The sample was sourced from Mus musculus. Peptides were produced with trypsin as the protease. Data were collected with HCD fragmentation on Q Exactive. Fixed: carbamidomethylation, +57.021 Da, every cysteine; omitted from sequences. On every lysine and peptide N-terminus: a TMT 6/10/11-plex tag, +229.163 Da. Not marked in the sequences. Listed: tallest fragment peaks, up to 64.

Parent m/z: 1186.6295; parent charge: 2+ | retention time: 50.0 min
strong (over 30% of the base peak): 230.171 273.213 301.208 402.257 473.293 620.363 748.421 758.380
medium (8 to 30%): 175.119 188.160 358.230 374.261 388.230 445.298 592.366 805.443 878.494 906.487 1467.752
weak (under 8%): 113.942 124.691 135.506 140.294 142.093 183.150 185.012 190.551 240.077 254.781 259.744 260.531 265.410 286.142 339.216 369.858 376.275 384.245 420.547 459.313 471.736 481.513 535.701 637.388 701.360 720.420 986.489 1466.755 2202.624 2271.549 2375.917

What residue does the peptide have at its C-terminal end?
R = arginine.

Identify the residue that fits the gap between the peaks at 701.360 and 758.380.
Subtraction gives 57.020, which matches the residue mass of glycine (G) (57.021).

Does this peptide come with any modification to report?
No reportable modification.

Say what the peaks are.
y1 175.119, y3 388.230, y6 701.360, y7 758.380, y9 986.489, y14 1466.755, b1 301.208, b2 402.257, b3 473.293, b4 620.363, b5 748.421, b6 805.443, b7 906.487, b2-18 384.245, a1 273.213, a2 374.261, a3 445.298, a4 592.366, a7 878.494, internal VEG 286.142, whole tag 230.171

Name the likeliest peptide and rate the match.
ATAFQGTPLAQAVEGPSENVR
Chance of being right: 99%

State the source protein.
Cytochrome b-c1 complex subunit 1, mitochondrial (Uqcrc1, Q9CZ13), residues 189 to 209.

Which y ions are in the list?
y1, y3, y6, y7, y9 and y14.